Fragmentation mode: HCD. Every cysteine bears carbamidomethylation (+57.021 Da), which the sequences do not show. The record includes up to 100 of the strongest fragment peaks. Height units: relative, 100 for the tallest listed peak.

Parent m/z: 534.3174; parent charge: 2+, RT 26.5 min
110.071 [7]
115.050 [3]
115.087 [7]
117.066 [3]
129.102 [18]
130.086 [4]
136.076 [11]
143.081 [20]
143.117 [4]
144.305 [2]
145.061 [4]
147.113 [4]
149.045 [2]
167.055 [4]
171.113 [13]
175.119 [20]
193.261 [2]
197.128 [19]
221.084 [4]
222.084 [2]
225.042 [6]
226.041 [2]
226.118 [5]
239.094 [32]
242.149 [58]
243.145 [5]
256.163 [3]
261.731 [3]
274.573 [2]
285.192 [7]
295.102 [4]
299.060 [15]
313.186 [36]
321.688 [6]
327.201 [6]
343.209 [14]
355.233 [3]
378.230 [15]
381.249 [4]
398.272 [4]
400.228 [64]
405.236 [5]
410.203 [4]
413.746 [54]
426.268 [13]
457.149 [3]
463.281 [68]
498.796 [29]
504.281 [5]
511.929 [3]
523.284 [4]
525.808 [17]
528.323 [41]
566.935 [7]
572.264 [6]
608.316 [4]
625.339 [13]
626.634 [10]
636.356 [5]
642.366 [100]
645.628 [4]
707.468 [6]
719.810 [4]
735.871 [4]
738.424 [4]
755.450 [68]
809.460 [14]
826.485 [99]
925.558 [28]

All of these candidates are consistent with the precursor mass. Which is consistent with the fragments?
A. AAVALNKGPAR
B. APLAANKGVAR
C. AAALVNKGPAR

Answer: A
Matched b and y ion counts: 17 for A, 2 for B and 12 for C.

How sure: near certain, 99%
Peak annotations: y1 175.12 | y3 343.21 | y4 400.23 | y5 528.32 | y6 642.37 | y6++ 321.69 | y7 755.45 | y7++ 378.23 | y8 826.49 | y8++ 413.75 | y9 925.56 | y9++ 463.28 | y10++ 498.80 | b2 143.08 | b3 242.15 | b4 313.19 | b5 426.27 | y6-NH3 625.34 | y7-NH3 738.42 | y8-NH3 809.46 | y8-NH3++ 405.24 | b6-NH3 523.28 | a2 115.09 | a4 285.19 | a5 398.27 | parent-NH3++ 525.81 | int. AV-CO 143.12 | int. AV 171.11 | int. GPA 226.12 | int. NK 243.15 | int. AVAL 355.23